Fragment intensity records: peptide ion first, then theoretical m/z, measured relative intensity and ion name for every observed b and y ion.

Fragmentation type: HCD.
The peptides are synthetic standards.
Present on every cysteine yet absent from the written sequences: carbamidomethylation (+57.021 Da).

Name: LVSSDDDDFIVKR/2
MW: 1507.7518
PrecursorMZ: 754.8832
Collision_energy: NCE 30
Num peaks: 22
175.12 13 y_1
213.16 35 b_2
300.19 6 b_3
303.21 9 y_2
402.28 12 y_3
446.75 1 y_7++
502.25 2 b_5
504.26 4 y_8++
515.37 6 y_4
561.77 6 y_9++
605.29 14 y_10++
648.81 77 y_11++
662.43 17 y_5
698.34 19 y_12++
777.46 13 y_6
892.49 12 y_7
994.40 1 b_9
1007.52 16 y_8
1122.54 17 y_9
1209.57 20 y_10
1296.61 100 y_11
1395.68 4 y_12

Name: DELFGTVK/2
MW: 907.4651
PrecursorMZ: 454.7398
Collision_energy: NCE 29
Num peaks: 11
147.11 15 y_1
245.08 87 b_2
246.18 8 y_2
276.16 4 y_5++
332.71 4 y_6++
347.23 5 y_3
358.16 11 b_3
404.25 39 y_4
551.32 84 y_5
664.40 100 y_6
793.45 6 y_7

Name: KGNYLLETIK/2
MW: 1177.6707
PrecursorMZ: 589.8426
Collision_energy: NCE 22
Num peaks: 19
147.11 50 y_1
186.12 7 b_2
260.20 18 y_2
300.17 4 b_3
361.24 33 y_3
409.72 4 b_7++
460.25 9 b_8++
463.23 5 b_4
490.29 11 y_4
516.79 4 b_9++
576.31 10 b_5
603.37 24 y_5
689.40 11 b_6
716.46 21 y_6
818.44 26 b_7
879.52 9 y_7
919.49 26 b_8
1032.57 46 b_9
1050.58 100 y_9

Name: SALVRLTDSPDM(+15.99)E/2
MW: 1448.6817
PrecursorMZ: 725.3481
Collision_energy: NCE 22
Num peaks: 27
148.06 5 y_1
159.08 6 b_2
272.16 15 b_3
295.10 26 y_2
371.23 6 b_4
410.12 6 y_3
507.18 100 y_4
520.79 2 b_10++
527.33 17 b_5
578.30 20 b_11++
589.77 2 y_10++
594.21 44 y_5
640.41 17 b_6
646.31 13 y_11++
651.82 37 b_12++
709.23 14 y_6
741.46 33 b_7
810.28 10 y_7
856.49 49 b_8
923.37 9 y_8
943.52 98 b_9
1040.57 2 b_10
1079.47 14 y_9
1155.60 23 b_11
1178.54 10 y_10
1291.62 4 y_11
1302.64 3 b_12

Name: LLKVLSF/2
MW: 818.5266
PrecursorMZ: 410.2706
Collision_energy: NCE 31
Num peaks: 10
166.09 100 y_1
227.18 13 b_2
253.12 57 y_2
355.27 9 b_3
366.20 7 y_3
454.34 38 b_4
567.42 12 b_5
593.37 69 y_5
654.45 9 b_6
706.45 35 y_6

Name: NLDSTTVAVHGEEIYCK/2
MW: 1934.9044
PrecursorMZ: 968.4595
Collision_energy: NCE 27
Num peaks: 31
147.11 12 y_1
228.13 41 b_2
307.14 53 y_2
343.16 18 b_3
430.19 12 b_4
470.21 41 y_3
531.24 6 b_5
583.29 12 y_4
632.29 6 b_6
703.34 12 y_12++
712.33 12 y_5
731.36 6 b_7
753.87 12 y_13++
797.38 35 y_14++
802.39 18 b_8
854.90 41 y_15++
898.40 53 y_7
901.46 12 b_9
1035.46 100 y_8
1038.52 18 b_10
1134.52 47 y_9
1205.56 100 y_10
1224.59 12 b_12
1304.63 35 y_11
1353.63 18 b_13
1405.68 35 y_12
1466.71 24 b_14
1506.73 12 y_13
1593.76 12 y_14
1629.78 18 b_15
1708.78 18 y_15

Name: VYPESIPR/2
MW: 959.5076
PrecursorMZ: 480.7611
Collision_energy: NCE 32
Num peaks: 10
175.12 4 y_1
263.14 8 b_2
272.17 6 y_2
349.70 100 y_6++
385.26 3 y_3
431.23 3 y_7++
472.29 43 y_4
601.33 31 y_5
698.38 95 y_6
861.45 2 y_7

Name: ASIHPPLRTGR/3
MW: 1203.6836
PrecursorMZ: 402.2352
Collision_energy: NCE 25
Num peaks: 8
159.08 2 b_2
350.22 4 y_6++
398.74 100 y_7++
409.22 6 b_4
467.27 35 y_8++
523.81 10 y_9++
567.33 8 y_10++
796.48 2 y_7

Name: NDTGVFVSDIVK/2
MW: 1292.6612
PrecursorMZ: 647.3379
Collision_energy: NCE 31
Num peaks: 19
147.11 18 y_1
230.08 50 b_2
246.18 11 y_2
331.12 14 b_3
359.27 8 y_3
388.15 15 b_4
404.23 2 y_7++
474.29 7 y_4
487.21 8 b_5
561.32 34 y_5
634.28 2 b_6
660.39 33 y_6
733.35 2 b_7
807.46 100 y_7
906.53 17 y_8
963.55 52 y_9
1048.49 1 b_10
1064.60 31 y_10
1179.63 2 y_11